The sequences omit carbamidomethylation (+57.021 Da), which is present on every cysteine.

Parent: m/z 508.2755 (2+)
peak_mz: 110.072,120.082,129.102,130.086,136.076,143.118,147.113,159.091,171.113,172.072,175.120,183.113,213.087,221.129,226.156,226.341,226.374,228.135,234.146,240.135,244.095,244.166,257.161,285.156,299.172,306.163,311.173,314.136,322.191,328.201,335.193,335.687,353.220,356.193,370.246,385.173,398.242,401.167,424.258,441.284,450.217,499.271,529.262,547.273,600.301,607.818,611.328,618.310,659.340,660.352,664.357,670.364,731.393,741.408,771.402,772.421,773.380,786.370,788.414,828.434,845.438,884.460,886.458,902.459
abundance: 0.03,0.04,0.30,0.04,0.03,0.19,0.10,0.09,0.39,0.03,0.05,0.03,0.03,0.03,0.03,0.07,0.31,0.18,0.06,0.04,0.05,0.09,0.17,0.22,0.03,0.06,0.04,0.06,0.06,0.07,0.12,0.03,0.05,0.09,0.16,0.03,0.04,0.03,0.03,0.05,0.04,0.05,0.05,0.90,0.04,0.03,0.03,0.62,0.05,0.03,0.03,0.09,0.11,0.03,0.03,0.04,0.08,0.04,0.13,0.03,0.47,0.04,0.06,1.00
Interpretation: LGGGLAPDTSK
Est. probability: 99%
Modified residues: none; Share of listed intensity explained: 74%; Backbone bonds with an ion: 10 of 10; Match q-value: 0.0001; From protein: SAM and SH3 domain-containing protein 1 (SASH1, O94885); Precursor neutral mass: 1014.536 Da
Peaks accounted for: 129.102 -> y1-18 | 130.086 -> y1-17 | 143.118 -> a2 | 147.113 -> y1 | 171.113 -> b2 | 172.072 -> internal-GGG | 213.087 -> internal-PD | 228.135 -> b3 | 234.146 -> y2 | 257.161 -> a4 | 285.156 -> b4 | 299.172 -> internal-GGLA | 314.136 -> internal-PDT | 335.193 -> y3 | 370.246 -> a5 | 385.173 -> internal-APDT | 398.242 -> b5 | 401.167 -> internal-PDTS | 450.217 -> y4 | 499.271 -> p-18(2+) | 529.262 -> y5-18 | 547.273 -> y5 | 600.301 -> y6-18 | 618.310 -> y6 | 731.393 -> y7 | 788.414 -> y8 | 845.438 -> y9 | 902.459 -> y10

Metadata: Sample organism: Homo sapiens. Experimental condition: strain: MCF7; material: cells; extract: pan-14-3-3 immunoprecipitation. The proteins underwent trypsin digestion. Spectra were acquired by HCD fragmentation; the instrument was Orbitrap Exploris 480.